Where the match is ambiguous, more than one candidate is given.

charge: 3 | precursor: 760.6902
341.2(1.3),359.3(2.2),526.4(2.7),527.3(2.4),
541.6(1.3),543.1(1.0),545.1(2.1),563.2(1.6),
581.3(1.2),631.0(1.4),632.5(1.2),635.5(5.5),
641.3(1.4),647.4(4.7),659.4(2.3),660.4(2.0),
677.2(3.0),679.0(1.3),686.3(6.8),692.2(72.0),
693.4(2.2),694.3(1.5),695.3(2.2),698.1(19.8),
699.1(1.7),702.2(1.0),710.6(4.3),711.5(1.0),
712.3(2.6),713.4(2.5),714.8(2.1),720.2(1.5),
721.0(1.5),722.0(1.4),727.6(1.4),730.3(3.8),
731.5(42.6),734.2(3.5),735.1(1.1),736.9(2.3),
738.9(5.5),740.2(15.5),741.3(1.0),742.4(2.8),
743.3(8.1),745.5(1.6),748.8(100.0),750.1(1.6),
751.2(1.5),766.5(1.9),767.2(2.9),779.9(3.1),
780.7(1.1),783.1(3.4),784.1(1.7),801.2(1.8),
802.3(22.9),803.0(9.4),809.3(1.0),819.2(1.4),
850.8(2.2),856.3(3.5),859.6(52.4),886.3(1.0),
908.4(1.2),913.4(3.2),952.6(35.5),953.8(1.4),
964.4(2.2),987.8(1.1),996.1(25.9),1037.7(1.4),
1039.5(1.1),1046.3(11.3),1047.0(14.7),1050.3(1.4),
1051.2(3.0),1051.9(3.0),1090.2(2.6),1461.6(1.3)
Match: TSTSWNAAPAGWHFGQTFEGK (secure, 99%)
Modified residues: none | Formula: C104H142N28O31 | Theoretical neutral mass: 2279.0396 Da | Error: +4.0 ppm | Share of listed intensity explained: 73% | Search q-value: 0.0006
Peak identities:
| m/z | ion |
|---|---|
| 359.3 | b4-18 |
| 545.1 | b5-18 |
| 635.5 | y17^3 |
| 647.4 | y11^2 |
| 659.4 | b6-18 |
| 677.2 | b6 |
| 692.2 | y6-17 or y19-18^3 |
| 698.1 | y19^3 |
| 730.3 | b7-18 |
| 731.5 | y13^2 |
| 748.8 | b14-18^2 |
| 767.2 | y14^2 |
| 802.3 | y15^2 or b8-17 |
| 859.6 | y16^2 |
| 913.4 | y8 |
| 952.6 | y17^2 |
| 996.1 | y18^2 |
| 1047.0 | y19^2 |
| 1090.2 | y20^2 |

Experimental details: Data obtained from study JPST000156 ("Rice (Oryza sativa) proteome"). Sample: Oryza sativa. Sample conditions: material: undifferentiated cultured cells; extract: tryptic digest; fraction: IEF fraction 4. Enzyme: trypsin. Data were collected on LTQ Orbitrap. Fragment m/z values are accurate only to about 0.5.